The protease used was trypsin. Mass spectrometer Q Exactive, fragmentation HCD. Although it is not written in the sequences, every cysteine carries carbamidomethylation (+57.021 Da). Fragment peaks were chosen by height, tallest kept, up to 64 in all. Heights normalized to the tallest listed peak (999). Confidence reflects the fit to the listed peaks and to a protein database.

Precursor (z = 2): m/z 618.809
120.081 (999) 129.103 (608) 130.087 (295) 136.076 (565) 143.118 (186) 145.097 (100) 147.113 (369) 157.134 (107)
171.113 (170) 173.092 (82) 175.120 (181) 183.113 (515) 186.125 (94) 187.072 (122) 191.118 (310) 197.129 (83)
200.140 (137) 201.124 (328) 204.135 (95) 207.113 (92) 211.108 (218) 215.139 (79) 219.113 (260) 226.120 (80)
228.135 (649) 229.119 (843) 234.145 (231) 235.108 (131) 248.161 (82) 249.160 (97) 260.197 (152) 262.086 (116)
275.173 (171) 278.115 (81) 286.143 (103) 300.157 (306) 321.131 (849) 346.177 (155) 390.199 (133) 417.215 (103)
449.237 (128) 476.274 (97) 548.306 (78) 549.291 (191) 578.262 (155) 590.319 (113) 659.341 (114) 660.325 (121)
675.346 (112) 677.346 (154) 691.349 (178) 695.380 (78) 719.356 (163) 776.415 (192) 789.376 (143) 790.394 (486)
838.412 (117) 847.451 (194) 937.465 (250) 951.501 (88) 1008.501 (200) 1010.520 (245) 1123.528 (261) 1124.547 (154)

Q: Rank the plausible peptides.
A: IDAFAENSEIK, almost certain, 99%

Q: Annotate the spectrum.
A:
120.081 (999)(Imm-F) 129.103 (608)(y1-H2O) 130.087 (295)(y1-NH3) 136.076 (565)(?) 143.118 (186)(?) 145.097 (100)(?) 147.113 (369)(y1) 157.134 (107)(?)
171.113 (170)(?) 173.092 (82)(?) 175.120 (181)(?) 183.113 (515)(?) 186.125 (94)(?) 187.072 (122)(?) 191.118 (310)(?) 197.129 (83)(?)
200.140 (137)(?) 201.124 (328)(a2) 204.135 (95)(?) 207.113 (92)(?) 211.108 (218)(b2-H2O) 215.139 (79)(?) 219.113 (260)(?) 226.120 (80)(?)
228.135 (649)(?) 229.119 (843)(b2) 234.145 (231)(?) 235.108 (131)(?) 248.161 (82)(?) 249.160 (97)(?) 260.197 (152)(y2) 262.086 (116)(?)
275.173 (171)(?) 278.115 (81)(?) 286.143 (103)(?) 300.157 (306)(b3) 321.131 (849)(?) 346.177 (155)(?) 390.199 (133)(?) 417.215 (103)(?)
449.237 (128)(?) 476.274 (97)(y4) 548.306 (78)(?) 549.291 (191)(?) 578.262 (155)(?) 590.319 (113)(y5) 659.341 (114)(?) 660.325 (121)(?)
675.346 (112)(?) 677.346 (154)(?) 691.349 (178)(?) 695.380 (78)(?) 719.356 (163)(y6) 776.415 (192)(?) 789.376 (143)(?) 790.394 (486)(y7)
838.412 (117)(?) 847.451 (194)(?) 937.465 (250)(y8) 951.501 (88)(?) 1008.501 (200)(y9) 1010.520 (245)(?) 1123.528 (261)(y10) 1124.547 (154)(?)

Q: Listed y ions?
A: y1, y2, y4, y5, y6, y7, y8, y9 and y10.